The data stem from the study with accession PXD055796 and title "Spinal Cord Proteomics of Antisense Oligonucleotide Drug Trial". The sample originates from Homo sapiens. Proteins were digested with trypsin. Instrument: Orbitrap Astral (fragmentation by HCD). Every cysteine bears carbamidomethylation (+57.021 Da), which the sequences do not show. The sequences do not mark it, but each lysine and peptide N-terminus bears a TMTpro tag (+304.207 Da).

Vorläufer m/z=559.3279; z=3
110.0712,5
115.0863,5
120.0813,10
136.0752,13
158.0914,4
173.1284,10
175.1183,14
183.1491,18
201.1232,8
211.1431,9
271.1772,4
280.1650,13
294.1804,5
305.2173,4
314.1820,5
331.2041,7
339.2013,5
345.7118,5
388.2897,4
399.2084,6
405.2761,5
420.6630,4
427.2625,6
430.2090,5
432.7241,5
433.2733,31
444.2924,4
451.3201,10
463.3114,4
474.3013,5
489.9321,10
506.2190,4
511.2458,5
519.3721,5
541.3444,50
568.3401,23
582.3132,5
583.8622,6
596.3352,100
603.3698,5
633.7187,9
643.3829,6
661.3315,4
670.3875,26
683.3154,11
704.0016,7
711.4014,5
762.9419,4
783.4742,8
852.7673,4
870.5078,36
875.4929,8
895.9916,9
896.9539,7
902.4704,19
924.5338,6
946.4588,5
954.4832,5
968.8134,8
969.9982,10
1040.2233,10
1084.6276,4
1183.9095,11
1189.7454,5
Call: GAYPLSIEPIGVR (0.99)
Modifications: only the fixed ones
Calculated mass: 1674.9629 Da
Error: -0.6 ppm
Intensity explained: 58%
Protein: Ceruloplasmin (CP, P00450)
Organism: Homo sapiens
Observed mass: 1674.962 Da
Fragment matches:
110.0712,5 n/a
115.0863,5 n/a
120.0813,10 n/a
136.0752,13 imm Y
158.0914,4 y1-NH3
173.1284,10 int(LS-CO)
175.1183,14 y1
183.1491,18 int(PL-CO)
201.1232,8 int(LS)
211.1431,9 int(PL)
271.1772,4 y5++
280.1650,13 n/a
294.1804,5 n/a
305.2173,4 n/a
314.1820,5 y3-NH3
331.2041,7 y3
339.2013,5 n/a
345.7118,5 n/a
388.2897,4 n/a
399.2084,6 n/a
405.2761,5 a2
420.6630,4 n/a
427.2625,6 y4-NH3
430.2090,5 n/a
432.7241,5 n/a
433.2733,31 b2
444.2924,4 y4
451.3201,10 n/a
463.3114,4 n/a
474.3013,5 n/a
489.9321,10 n/a
506.2190,4 n/a
511.2458,5 n/a
519.3721,5 n/a
541.3444,50 y5
568.3401,23 a3
582.3132,5 n/a
583.8622,6 n/a
596.3352,100 b3
603.3698,5 n/a
633.7187,9 n/a
643.3829,6 n/a
661.3315,4 n/a
670.3875,26 y6
683.3154,11 n/a
704.0016,7 n/a
711.4014,5 n/a
762.9419,4 n/a
783.4742,8 y7
852.7673,4 n/a
870.5078,36 y8
875.4929,8 b6-H2O
895.9916,9 n/a
896.9539,7 n/a
902.4704,19 n/a
924.5338,6 n/a
946.4588,5 n/a
954.4832,5 n/a
968.8134,8 n/a
969.9982,10 n/a
1040.2233,10 n/a
1084.6276,4 n/a
1183.9095,11 n/a
1189.7454,5 n/a